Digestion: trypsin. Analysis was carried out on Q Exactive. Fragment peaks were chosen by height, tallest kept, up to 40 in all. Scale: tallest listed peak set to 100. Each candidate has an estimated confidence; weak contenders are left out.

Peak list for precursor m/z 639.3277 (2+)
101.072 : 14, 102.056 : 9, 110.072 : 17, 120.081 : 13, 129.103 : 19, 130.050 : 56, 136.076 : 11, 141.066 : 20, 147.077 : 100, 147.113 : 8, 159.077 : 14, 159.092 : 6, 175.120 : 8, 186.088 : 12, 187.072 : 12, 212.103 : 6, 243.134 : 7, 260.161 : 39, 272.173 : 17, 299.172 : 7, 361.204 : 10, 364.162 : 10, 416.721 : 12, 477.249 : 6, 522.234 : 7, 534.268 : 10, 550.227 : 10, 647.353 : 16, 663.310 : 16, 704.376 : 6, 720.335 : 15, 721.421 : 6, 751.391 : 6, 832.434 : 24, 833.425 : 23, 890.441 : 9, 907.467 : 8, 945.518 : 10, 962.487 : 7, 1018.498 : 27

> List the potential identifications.
ADPEHLGIGQLQ (99%)

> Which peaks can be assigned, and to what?
101.072 → imm(Q)
102.056 → imm(E)
110.072 → imm(H)
130.050 → y1-NH3
147.077 → y1
159.077 → a2
186.088 → internal GQ
187.072 → b2
243.134 → y2-NH3
260.161 → y2
299.172 → internal IGQ
364.162 → internal PEH
477.249 → internal PEHL
522.234 → a5
534.268 → internal PEHLG
550.227 → b5
647.353 → internal PEHLGI
663.310 → b6
720.335 → b7
833.425 → b8
890.441 → b9
1018.498 → b10

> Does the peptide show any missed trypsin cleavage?
None.

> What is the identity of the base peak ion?
The annotation at m/z 147.077 is y1, which stands for the last residue (Q), charge 1+.